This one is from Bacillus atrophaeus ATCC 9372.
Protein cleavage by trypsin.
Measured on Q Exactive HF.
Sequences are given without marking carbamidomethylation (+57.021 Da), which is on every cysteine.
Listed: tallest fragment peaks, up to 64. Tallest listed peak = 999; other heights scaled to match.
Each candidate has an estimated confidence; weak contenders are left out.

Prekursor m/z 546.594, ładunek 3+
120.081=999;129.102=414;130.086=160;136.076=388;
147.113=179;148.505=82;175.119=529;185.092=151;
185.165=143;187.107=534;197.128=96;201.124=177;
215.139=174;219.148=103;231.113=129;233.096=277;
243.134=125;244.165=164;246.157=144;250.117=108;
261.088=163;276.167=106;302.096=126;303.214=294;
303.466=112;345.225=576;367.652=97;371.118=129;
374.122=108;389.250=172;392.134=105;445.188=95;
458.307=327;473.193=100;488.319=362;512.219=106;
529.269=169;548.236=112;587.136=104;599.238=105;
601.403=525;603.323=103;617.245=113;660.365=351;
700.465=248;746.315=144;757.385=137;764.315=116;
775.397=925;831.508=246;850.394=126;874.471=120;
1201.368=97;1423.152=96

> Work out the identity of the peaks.
mz,ion
175.119,y1 +R
246.157,y2 +A
345.225,y3 +V
458.307,y4 +I
660.365,y6 +DS
775.397,y7 +D
874.471,y8 +V
473.193,b4
617.245,b6 +GS
764.315,b7 +F
757.385,y7-H2O
599.238,b6-H2O
201.124,a2
120.081,immonium F

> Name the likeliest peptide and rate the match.
LDDEGSFVDDSIVAR [99%]

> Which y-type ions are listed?
y1, y2, y3, y4, y6, y7 and y8.

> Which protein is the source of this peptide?
DNA-directed RNA polymerase subunit beta (rpoB, A0ABM5M3Q1), residues 581 to 595.

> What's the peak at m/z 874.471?
The ion observed at m/z 874.471 is y8. It represents the last 8 residues (VDDSIVAR), charge 1+.

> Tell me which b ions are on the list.
b4, b6 and b7.